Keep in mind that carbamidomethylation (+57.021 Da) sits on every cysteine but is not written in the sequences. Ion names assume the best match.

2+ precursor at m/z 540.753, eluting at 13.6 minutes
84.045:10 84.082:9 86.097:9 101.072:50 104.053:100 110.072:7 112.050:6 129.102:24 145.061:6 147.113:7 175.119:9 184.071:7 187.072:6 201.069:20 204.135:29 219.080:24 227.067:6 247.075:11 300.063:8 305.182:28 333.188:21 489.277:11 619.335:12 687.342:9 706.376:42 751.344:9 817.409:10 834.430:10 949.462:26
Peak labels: 84.045 -> imm. Q-NH3, 84.082 -> imm. K-NH3, 86.097 -> imm. L/I, 101.072 -> imm. Q, 104.053 -> imm. M, 129.102 -> y1-H2O, 147.113 -> y1, 204.135 -> y2, 219.080 -> a2, 247.075 -> b2, 305.182 -> y3, 619.335 -> y6, 706.376 -> y7, 817.409 -> y8-NH3, 834.430 -> y8, 949.462 -> y9
First choice: MDQSSNLTGK 99%
Molecular formula: C42H73N13O18S | Calculated monoisotopic mass: 1079.4917 Da | Explained intensity: 76% | Protein: UPF0301 protein Pden_0436 (Pden_0436, A1AZ56) | Location: 1-10 | Species: Paracoccus denitrificans | Measured neutral mass: 1079.491 Da

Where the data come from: Species sampled: Paracoccus denitrificans PD1222. The sample: strain: PD1222; material: cells; time: mid-exponential phase; extract: SDS lysate, tryptic peptides (SP3). The protease here was trypsin. Tandem mass spectra were obtained on Q Exactive.